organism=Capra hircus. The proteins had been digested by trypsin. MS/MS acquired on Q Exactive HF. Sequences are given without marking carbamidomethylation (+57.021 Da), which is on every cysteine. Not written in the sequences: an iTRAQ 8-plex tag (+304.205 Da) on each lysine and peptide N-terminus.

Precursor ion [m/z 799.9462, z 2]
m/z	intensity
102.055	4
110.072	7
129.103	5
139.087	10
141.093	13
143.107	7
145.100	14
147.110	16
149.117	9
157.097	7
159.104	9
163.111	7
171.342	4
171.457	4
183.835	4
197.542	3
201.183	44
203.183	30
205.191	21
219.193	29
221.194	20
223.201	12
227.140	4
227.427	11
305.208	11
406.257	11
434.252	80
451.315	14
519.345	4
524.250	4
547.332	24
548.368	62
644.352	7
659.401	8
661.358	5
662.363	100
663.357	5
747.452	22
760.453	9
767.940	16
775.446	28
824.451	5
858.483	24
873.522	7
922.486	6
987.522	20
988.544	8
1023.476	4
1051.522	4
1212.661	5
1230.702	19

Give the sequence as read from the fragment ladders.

The precursor, m/z 799.9462 with charge state 2+, has neutral mass 1597.878 Da.

y series, reading in from the C-terminus, initial value water plus a proton (19.018):
y1 451.315: +432.297 = K(+304.21)
y2 548.368: +97.053 = P
y4 824.451: +276.083 = a gap that may be E + M(+15.99) (this step gives no order)
Spacing between the final y ion and MH+: 774.43 = an unresolved gap

Beginning at a proton (1.007), read the b ions from the N-terminus:
b1 434.252: +433.245 = E with the terminal +304.21
b2 547.332: +113.080 = L/I
b3 662.363: +115.031 = D
b4 775.446: +113.083 = L/I
b5 922.486: +147.040 = M(+15.99)
b6 1051.522: +129.036 = E
Subtracting water and the last b ion from MH+: 529.35 = a gap that may be K(+304.21) + P (this step gives no order)

Spectrum assigned to ELDIM[Oxidation]EPK (calc. 1597.885 Da). Note that the steps do not separate L from I.

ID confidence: 99%
Peaks accounted for: 102.055 imm E, 406.257 a1, 434.252 b1, 451.315 y1, 519.345 a2, 547.332 b2, 548.368 y2, 644.352 b3-H2O, 659.401 y3-H2O, 662.363 b3, 747.452 a4, 775.446 b4, 824.451 y4, 858.483 b5-CH4SO, 922.486 b5, 987.522 b6-CH4SO, 1051.522 b6